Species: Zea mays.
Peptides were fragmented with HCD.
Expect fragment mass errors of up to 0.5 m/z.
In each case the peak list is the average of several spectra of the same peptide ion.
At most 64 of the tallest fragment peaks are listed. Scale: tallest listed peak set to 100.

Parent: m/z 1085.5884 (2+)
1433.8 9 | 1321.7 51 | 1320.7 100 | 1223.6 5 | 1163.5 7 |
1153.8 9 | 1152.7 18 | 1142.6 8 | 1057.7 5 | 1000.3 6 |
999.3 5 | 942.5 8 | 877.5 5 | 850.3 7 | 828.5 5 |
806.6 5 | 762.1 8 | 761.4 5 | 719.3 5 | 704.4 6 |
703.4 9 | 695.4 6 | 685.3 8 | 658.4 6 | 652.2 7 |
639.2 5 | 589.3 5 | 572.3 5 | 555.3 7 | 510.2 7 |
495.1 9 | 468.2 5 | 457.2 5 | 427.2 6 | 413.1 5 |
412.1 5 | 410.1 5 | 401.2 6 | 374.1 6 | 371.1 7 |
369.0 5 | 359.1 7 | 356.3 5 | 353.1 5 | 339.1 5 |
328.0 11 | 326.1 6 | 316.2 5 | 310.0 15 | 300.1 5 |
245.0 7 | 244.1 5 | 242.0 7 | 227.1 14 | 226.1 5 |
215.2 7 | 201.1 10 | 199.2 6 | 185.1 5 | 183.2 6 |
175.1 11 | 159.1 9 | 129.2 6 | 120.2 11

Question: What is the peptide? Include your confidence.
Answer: FDFPETLPAPINGIWAILR
Assignment confidence: 0.99

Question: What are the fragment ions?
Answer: Imm-W 159.1 | y1 175.1 | b2-18 245.0 | y3 401.2 | b3 410.1 | y5 658.4 | b6-18 719.3 | y7 828.5 | b7 850.3 | y8 942.5 | y10 1152.7 | y10 M+1 1153.8 | y11 1223.6 | y12 1320.7 | y12 M+1 1321.7 | y13 1433.8

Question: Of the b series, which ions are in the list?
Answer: b3 and b7.

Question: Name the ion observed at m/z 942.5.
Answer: The peak at m/z 942.5 is the ion y8, which here means the last 8 residues (NGIWAILR), charge 1+.

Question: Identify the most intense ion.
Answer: Peak m/z 1320.7 -> y12: the last 12 residues (PAPINGIWAILR), charge 1+.

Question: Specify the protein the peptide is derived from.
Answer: 15-cis-phytoene desaturase, chloroplastic/chromoplastic (PDS1, P49086), residues 194 to 212.